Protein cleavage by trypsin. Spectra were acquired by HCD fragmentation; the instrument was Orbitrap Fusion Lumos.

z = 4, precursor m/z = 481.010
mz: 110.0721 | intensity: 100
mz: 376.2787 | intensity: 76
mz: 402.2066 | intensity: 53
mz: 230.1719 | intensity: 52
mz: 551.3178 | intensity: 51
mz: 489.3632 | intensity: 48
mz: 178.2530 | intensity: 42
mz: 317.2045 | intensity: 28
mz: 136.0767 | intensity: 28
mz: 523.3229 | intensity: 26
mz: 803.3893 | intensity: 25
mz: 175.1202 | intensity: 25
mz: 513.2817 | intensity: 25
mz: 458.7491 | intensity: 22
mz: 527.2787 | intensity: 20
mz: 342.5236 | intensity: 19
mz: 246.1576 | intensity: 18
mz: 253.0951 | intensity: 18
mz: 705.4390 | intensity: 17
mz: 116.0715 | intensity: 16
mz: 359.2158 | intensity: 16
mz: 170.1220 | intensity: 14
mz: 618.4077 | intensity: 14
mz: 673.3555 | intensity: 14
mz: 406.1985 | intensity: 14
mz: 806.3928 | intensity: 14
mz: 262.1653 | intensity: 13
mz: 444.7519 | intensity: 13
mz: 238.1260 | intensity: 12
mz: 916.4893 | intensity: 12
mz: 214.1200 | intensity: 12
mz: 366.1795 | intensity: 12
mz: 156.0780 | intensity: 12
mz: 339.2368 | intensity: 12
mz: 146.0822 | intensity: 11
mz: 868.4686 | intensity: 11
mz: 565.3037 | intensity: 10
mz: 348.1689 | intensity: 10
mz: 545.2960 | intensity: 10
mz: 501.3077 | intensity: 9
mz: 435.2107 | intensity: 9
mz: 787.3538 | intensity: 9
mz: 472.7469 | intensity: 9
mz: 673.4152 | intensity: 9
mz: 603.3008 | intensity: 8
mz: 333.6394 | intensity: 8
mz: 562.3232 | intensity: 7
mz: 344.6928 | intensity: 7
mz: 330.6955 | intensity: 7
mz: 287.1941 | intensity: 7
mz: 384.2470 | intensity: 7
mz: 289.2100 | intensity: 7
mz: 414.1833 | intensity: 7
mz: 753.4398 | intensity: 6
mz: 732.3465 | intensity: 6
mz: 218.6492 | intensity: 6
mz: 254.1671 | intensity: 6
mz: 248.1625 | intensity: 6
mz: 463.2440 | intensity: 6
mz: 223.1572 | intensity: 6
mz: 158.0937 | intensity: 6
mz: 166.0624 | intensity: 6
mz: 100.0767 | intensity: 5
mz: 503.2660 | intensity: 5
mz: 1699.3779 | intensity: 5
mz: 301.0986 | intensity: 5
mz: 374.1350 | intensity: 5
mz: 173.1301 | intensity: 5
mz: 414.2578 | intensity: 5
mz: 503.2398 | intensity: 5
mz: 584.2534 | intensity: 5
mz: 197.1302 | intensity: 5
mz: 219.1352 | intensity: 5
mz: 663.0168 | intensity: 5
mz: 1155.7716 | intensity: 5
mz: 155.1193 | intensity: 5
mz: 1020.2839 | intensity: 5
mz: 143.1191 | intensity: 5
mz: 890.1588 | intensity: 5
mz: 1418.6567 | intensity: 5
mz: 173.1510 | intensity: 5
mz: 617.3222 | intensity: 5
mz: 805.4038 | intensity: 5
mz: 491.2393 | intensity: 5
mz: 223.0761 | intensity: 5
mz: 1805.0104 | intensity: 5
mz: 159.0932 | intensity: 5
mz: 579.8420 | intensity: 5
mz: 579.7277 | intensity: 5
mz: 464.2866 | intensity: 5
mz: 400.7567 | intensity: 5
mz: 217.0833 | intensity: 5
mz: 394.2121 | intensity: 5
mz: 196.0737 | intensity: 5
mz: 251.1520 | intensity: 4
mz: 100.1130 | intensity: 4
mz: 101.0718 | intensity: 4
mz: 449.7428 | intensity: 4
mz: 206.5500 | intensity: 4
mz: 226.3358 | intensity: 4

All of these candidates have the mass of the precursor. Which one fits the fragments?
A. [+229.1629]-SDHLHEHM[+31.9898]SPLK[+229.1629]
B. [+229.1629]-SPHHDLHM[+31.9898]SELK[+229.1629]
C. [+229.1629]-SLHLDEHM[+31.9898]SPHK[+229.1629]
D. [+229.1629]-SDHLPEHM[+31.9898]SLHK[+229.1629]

[+229.1629]-SPHHDLHM[+31.9898]SELK[+229.1629] (B).

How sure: 90%
What each peak is: imm H = 110.0721, y1 = 376.2787, b5++ = 402.2066, tag ion = 230.1719, b3 = 551.3178, y2 = 489.3632, b1 = 317.2045, a3 = 523.3229, b6++ = 458.7491, b7++ = 527.2787, internal-HD = 253.0951, y4 = 705.4390, y3 = 618.4077, b8+++ = 406.1985, b6 = 916.4893, internal-HDL = 366.1795, y5 = 868.4686, b9+++ = 435.2107, b4++ = 344.6928, a1 = 289.2100, internal-LHM[+31.9898] = 414.1833, internal-LH-CO = 223.1572, y6++ = 503.2660, internal-HM[+31.9898] = 301.0986, b2 = 414.2578, internal-HHDL = 503.2398, y8++ = 617.3222, internal-SE = 217.0833, internal-LH = 251.1520, b6-H2O++ = 449.7428